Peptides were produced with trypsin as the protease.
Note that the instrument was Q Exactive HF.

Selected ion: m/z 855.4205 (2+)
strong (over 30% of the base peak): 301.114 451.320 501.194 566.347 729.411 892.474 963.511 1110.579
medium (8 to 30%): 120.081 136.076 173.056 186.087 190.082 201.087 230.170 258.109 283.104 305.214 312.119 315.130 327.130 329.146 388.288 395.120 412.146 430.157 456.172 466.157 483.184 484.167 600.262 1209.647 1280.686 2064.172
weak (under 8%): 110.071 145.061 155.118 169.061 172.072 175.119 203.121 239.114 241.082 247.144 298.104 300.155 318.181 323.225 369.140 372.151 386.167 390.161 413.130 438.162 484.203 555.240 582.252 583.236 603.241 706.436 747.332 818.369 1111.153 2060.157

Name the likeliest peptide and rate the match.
{"DGQEAVFAYYDK[+304.2071]": "almost certain"}

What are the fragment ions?
451.320 = y1 +K[+304.2071] | 566.347 = y2 +D | 729.411 = y3 +Y | 892.474 = y4 +Y | 963.511 = y5 +A | 1110.579 = y6 +F | 1209.647 = y7 +V | 1280.686 = y8 +A | 173.056 = b2 +DG | 301.114 = b3 +Q | 430.157 = b4 +E | 501.194 = b5 +A | 600.262 = b6 +V | 747.332 = b7 +F | 818.369 = b8 +A | 283.104 = b3-H2O | 412.146 = b4-H2O | 413.130 = b4-NH3 | 483.184 = b5-H2O | 484.167 = b5-NH3 | 582.252 = b6-H2O | 583.236 = b6-NH3 | 145.061 = a2 | 186.087 = int(GQ) | 201.087 = int(EA) | 247.144 = int(VF) | 258.109 = int(QE) | 300.155 = int(EAV) | 315.130 = int(GQE) | 318.181 = int(AVF) | 329.146 = int(QEA) | 386.167 = int(GQEA) | 120.081 = imm. F | 136.076 = imm. Y | 305.214 = whole tag

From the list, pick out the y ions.
y1, y2, y3, y4, y5, y6, y7 and y8.